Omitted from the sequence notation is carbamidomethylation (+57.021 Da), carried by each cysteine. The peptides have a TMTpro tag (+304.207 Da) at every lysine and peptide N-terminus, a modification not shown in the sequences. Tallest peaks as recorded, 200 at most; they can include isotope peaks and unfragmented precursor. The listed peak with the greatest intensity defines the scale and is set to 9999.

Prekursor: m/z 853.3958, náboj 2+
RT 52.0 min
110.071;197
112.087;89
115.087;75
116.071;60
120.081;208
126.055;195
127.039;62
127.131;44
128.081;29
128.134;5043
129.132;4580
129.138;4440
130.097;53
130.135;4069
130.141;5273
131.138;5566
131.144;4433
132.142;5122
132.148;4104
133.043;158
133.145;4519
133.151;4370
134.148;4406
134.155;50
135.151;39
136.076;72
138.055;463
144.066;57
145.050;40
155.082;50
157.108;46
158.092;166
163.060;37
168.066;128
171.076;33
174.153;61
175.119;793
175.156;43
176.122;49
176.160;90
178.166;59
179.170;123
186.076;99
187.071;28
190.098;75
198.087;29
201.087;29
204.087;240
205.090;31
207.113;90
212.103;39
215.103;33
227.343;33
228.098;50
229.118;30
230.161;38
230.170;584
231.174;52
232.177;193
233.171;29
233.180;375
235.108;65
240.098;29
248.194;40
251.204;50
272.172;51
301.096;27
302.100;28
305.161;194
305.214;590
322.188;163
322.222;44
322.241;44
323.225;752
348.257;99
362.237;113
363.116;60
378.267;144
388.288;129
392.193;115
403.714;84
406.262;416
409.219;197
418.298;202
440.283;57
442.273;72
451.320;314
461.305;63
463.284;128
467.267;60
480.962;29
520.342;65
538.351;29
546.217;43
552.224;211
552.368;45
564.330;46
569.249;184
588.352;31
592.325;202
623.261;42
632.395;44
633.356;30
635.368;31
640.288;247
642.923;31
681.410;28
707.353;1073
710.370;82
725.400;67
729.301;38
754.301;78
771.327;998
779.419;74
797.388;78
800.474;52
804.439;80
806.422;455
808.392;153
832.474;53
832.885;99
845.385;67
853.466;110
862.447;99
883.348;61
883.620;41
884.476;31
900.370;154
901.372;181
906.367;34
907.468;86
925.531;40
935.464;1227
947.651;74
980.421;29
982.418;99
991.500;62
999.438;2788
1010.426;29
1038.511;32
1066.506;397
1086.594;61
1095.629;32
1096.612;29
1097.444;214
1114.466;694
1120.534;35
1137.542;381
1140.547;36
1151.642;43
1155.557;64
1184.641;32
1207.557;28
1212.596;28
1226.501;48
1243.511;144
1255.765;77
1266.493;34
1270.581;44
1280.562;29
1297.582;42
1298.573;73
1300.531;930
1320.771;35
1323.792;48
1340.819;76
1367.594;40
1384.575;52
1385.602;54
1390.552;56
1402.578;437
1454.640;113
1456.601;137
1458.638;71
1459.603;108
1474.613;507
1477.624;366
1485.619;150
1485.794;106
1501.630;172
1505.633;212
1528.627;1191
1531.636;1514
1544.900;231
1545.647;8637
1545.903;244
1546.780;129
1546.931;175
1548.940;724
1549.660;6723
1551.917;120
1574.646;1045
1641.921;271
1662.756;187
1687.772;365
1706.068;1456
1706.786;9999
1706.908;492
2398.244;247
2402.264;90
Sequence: TGEDVEMACSFR (prob. 99%)
Calculated monoisotopic mass: 1704.7772 Da
Precursor error: -0.1 ppm
Share of listed intensity explained: 61%
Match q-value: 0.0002
Residues the ladder does not order: none
Annotated peaks: 175.119: y1, 322.188: y2, 409.219: y3, 569.249: y4, 640.288: y5, 771.327: y6, 900.370: y7, 999.438: y8, 1114.466: y9, 1243.511: y10, 1300.531: y11, 406.262: b1, 463.284: b2, 592.325: b3, 707.353: b4, 806.422: b5, 935.464: b6, 1066.506: b7, 1137.542: b8, 1297.582: b9, 157.108: y1-18, 158.092: y1-17, 305.161: y2-17, 392.193: y3-17, 552.224: y4-17, 623.261: y5-17, 754.301: y6-17, 883.348: y7-17, 982.418: y8-17, 1097.444: y9-17, 378.267: a1, 564.330: a3, 907.468: a6, 1038.511: a7, 302.100: int. GED, 363.116: int. MAC, 112.087: R-17 immonium, 120.081: F immonium, 133.043: C(cam) immonium, 305.214: whole tag, 127.131: tag reporter, 128.134: tag reporter, 129.132: tag reporter, 129.138: tag reporter, 130.135: tag reporter, 130.141: tag reporter, 131.138: tag reporter, 131.144: tag reporter, 132.142: tag reporter, 132.148: tag reporter, 133.145: tag reporter, 133.151: tag reporter, 134.148: tag reporter, 134.155: tag reporter, 135.151: tag reporter, 176.122: y1+i

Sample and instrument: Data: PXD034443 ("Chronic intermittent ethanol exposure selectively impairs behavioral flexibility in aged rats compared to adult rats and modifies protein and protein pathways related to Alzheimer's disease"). Species of origin: Rattus norvegicus. Sample details: material: hippocampus; time: aged (70 weeks old at start); tmt mix: ethanol gavage and water gavage rats; fraction: 11. enzyme=trypsin. Mass spectrometer: Q Exactive HF.